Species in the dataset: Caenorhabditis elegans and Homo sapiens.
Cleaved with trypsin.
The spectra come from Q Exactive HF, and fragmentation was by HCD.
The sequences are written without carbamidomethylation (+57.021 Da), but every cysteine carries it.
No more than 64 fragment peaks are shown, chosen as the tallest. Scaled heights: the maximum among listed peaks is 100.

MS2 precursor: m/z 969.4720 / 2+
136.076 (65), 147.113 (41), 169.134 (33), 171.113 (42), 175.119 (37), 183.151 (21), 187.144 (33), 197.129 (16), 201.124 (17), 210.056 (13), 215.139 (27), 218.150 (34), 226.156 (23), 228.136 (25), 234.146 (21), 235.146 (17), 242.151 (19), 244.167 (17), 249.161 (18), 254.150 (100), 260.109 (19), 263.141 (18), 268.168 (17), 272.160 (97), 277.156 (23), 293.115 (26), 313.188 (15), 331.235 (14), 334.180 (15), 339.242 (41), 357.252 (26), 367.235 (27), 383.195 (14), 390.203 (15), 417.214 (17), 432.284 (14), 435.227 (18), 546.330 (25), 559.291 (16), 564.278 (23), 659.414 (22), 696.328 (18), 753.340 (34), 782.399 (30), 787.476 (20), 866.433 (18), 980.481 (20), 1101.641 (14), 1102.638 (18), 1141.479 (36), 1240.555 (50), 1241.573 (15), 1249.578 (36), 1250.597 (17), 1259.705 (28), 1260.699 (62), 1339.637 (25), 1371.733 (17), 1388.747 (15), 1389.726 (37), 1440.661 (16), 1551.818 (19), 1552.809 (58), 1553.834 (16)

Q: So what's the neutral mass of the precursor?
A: 1936.929 Da [(m/z − 1.00728) × 2].

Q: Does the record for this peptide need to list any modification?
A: Affirmative: deamidation on N10.

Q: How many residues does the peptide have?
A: 18 residues long.

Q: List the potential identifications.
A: LGVNNTVVCN[+0.9840]LGGEEFSK [99%]

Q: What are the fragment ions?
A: 1240.555 = y11; 171.113 = b2; 147.113 = y1; 1141.479 = y10; 753.340 = y7; 1339.637 = y12; 234.146 = y2; 866.433 = y8; 696.328 = y6; 1440.661 = y13

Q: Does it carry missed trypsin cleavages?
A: It has none.

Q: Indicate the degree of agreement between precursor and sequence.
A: The mass error is +4.9 ppm, as the calculated m/z is 969.4673.

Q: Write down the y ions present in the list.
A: y1, y2, y6, y7, y8, y10, y11, y12 and y13.